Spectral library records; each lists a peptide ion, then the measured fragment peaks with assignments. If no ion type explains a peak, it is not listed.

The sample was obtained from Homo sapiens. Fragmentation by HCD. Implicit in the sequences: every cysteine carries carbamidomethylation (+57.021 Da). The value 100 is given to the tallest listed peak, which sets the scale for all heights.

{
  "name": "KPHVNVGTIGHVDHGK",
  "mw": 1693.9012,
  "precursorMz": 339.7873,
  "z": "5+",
  "peakList": [[110.071,100,"imm(H)"],[129.102,46,"y1-H2O"],[130.086,14,"y1-NH3"],[147.112,18,"y1"],[167.092,17,"int GH-CO"],[186.123,27,"y2-H2O"],[195.088,49,"int GH"],[204.134,36,"y2"],[209.126,8,"b2-NH3"],[214.118,7,"int VN"],[226.155,18,"b2"],[235.119,56,"int PH"],[237.134,15,"int HV"],[253.093,13,"int DH"],[280.153,32,"b5-NH3(2+)"],[288.665,12,"b5(2+)"],[294.154,10,"int GHV"],[334.186,6,"int PHV"],[345.202,6,"b3-H2O"],[346.188,12,"b3-NH3"],[346.676,26,"y6(2+)"],[351.177,6,"int HVN"],[352.161,13,"int HVD"],[358.199,20,"b7-NH3(2+)"],[363.213,15,"b3"],[366.184,23,"y7-H2O(2+)"],[375.188,77,"y7(2+)"],[408.228,6,"b8-H2O(2+)"],[409.182,17,"int GHVD"],[431.729,26,"y8(2+)"],[445.255,6,"b4-NH3"],[448.229,53,"int PHVN"],[456.217,25,"y4"],[482.251,17,"y9(2+)"],[501.759,24,"y10-H2O(2+)"],[502.260,29,"y10-H2O(2+)+i"],[510.762,31,"y10(2+)"],[537.277,6,"y5-H2O"],[555.288,47,"y5"],[559.298,23,"b5-NH3"],[715.387,18,"b7-NH3"],[731.354,10,"y7-H2O"],[749.367,39,"y7"]]
}
Certainty: 0.99

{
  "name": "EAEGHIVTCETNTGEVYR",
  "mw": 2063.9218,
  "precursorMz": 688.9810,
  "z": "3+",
  "peakList": [[102.056,29,"a1"],[110.072,29,"imm(H)"],[133.043,36,"imm(C(cam))"],[136.076,37,"imm(Y)"],[173.092,55,"a2"],[175.119,79,"y1"],[183.076,14,"b2-H2O"],[195.088,7,"int GH"],[216.098,18,"int TN"],[262.085,16,"int TC"],[306.119,7,"int EGH-H2O"],[321.155,19,"y2-NH3"],[324.130,8,"int EGH"],[338.182,27,"y2"],[410.208,7,"b8-H2O(2+)"],[419.202,8,"b8(2+)"],[437.255,26,"y3"],[496.215,8,"a5"],[506.198,47,"b5-H2O"],[524.209,34,"b5"],[566.289,7,"y4"],[609.298,18,"a6"],[619.284,39,"b6-H2O"],[623.314,79,"y5"],[637.291,35,"b6"],[718.347,100,"b7-H2O"],[724.360,47,"y6"],[736.367,25,"b7"],[819.395,16,"b8-H2O"],[820.392,21,"y7-H2O"],[821.384,36,"y7-NH3"],[838.403,49,"y7"],[921.436,7,"y8-H2O"],[922.426,14,"y8-NH3"],[939.455,32,"y8"],[1050.483,12,"y9-H2O"]]
}
Certainty: 0.99

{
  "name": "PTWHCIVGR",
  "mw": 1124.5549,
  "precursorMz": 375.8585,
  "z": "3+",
  "peakList": [[110.071,29,"imm(H)"],[133.043,16,"imm(C(cam))"],[158.092,11,"y1-NH3"],[159.091,18,"imm(W)"],[171.113,15,"a2"],[175.119,46,"y1"],[199.107,7,"b2"],[215.114,13,"y2-NH3"],[232.140,28,"y2"],[246.127,15,"int CI-CO"],[260.139,22,"int TW-CO"],[274.122,9,"int CI"],[288.136,5,"int TW"],[296.151,5,"int WH-CO"],[298.097,11,"int HC"],[314.182,10,"y3-NH3"],[324.145,17,"int WH"],[331.208,53,"y3"],[367.179,5,"b3-H2O"],[371.195,66,"y6(2+)"],[411.183,5,"int HCI"],[425.192,13,"int TWH"],[444.292,41,"y4"],[455.720,13,"y7-NH3(2+)"],[464.234,11,"y7(2+)"],[494.254,6,"a4"],[514.757,7,"y8(2+)"],[522.244,6,"b4"],[604.323,100,"y5"],[741.382,54,"y6"]]
}
Certainty: 0.99